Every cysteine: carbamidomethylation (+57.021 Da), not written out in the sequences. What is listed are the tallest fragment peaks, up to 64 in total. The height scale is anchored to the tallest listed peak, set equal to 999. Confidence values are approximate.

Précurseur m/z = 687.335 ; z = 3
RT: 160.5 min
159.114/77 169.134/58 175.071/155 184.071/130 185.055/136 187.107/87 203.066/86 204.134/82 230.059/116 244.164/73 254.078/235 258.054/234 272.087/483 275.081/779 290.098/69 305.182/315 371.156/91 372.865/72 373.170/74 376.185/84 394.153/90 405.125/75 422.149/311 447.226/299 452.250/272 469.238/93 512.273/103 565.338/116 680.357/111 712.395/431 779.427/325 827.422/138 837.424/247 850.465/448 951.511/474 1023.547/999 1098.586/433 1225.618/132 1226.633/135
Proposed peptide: DSSVADIFAMPVDPENKPK (90%)
Modifications: none; Chemical formula: C90H142N22O31S; Monoisotopic mass: 2058.9932 Da; Share of listed intensity explained: 36%; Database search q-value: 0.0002; Order not shown by the fragments: D1-S2, V4-F8, A9-M10, P11-V12, P14-K17, P18-K19
Explained peaks: 244.164: y2+, 712.395: y6+, 827.422: y7+, 1023.547: y9+, 512.273: y9++, 1225.618: y11+, 203.066: b2+, 290.098: b3+, 185.055: b2-H2O+, 272.087: b3-H2O+, 371.156: b4-H2O+, 175.071: a2+, 373.170: int(SVAD), 376.185: int(DIF), 469.238: int(PENK)
Looks chimeric with: CNFTAVDIFTGK [z=2] - 204.134: y2+, 275.081: b2+, 305.182: y3+, 422.149: b3+, 452.250: y4+, 680.357: y6+, 779.427: y7+, 850.465: y8+, 951.511: y9+

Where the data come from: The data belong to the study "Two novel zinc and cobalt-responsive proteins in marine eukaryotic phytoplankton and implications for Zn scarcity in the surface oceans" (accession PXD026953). The study asks how marine diatoms respond at the proteome level to scarce zinc and cobalt, and identifies two Zn/Co responsive proteins (ZCRP-A and ZCRP-B). In this dataset, Thalassiosira pseudonana cultures grown with added zinc (no cobalt) or with a range of added cobalt (no zinc) were analysed by label-free global proteomics. Experimental condition: organism: Thalassiosira pseudonana; strain: CCMP1335; material: whole cells; treatment: zinc added (no cobalt); time: log phase; medium: EDTA-buffered trace metal seawater medium. Cleaved with trypsin. Instrument of acquisition: Q Exactive.